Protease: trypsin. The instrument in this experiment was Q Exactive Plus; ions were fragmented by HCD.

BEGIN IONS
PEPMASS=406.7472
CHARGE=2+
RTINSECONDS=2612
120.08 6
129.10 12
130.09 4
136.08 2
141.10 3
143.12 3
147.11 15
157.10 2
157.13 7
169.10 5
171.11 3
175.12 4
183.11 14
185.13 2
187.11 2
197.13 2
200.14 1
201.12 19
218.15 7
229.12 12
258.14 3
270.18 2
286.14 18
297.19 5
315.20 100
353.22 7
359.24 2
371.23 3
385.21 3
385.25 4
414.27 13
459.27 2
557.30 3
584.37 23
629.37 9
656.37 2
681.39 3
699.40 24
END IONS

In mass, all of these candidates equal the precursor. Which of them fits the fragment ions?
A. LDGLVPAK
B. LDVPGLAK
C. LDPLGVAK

LDGLVPAK, labeled A.

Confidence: almost certain, 99%
Explained peaks: 315.20 y3, 699.40 y7, 584.37 y6, 201.12 a2, 286.14 b3, 147.11 y1, 414.27 y4, 129.10 y1-H2O, 229.12 b2, 218.15 y2, 297.19 y3-H2O, 169.10 internal PA, 130.09 y1-NH3, 171.11 internal GL, 258.14 a3, 143.12 internal GL-CO, 681.39 y7-H2O, 385.21 internal DGLV, 141.10 internal PA-CO, 197.13 internal VP, 270.18 internal GLV, 200.14 y2-H2O